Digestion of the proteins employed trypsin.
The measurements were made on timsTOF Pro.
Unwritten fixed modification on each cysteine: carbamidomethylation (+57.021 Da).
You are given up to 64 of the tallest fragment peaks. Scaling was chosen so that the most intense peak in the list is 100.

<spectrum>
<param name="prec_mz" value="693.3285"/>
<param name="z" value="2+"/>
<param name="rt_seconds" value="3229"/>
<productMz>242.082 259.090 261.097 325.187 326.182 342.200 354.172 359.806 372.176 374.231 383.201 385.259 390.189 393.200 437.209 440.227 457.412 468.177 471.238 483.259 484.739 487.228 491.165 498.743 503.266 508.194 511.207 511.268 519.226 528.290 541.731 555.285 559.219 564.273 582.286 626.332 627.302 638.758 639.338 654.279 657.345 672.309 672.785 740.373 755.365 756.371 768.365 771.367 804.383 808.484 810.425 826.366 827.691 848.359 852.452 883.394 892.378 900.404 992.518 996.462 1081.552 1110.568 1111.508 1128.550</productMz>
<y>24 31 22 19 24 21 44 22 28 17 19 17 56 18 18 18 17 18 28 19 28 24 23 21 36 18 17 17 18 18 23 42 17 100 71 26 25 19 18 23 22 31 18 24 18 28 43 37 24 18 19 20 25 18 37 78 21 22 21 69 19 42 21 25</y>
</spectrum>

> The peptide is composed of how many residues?
The peptide is 11 residues long.

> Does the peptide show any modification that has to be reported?
Modifications to report: none.

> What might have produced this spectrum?
1) EQPQVWDILEE: 0.98

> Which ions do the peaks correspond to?
259.090,y2-H2O
325.187,int. PQV
342.200,int. DIL
372.176,y3-H2O
390.189,y3
503.266,y4
511.268,int. PQVW
564.273,b5-H2O
582.286,b5
740.373,a6
768.365,b6
804.383,y6
883.394,b7
996.462,b8
1110.568,y9-H2O
1128.550,y9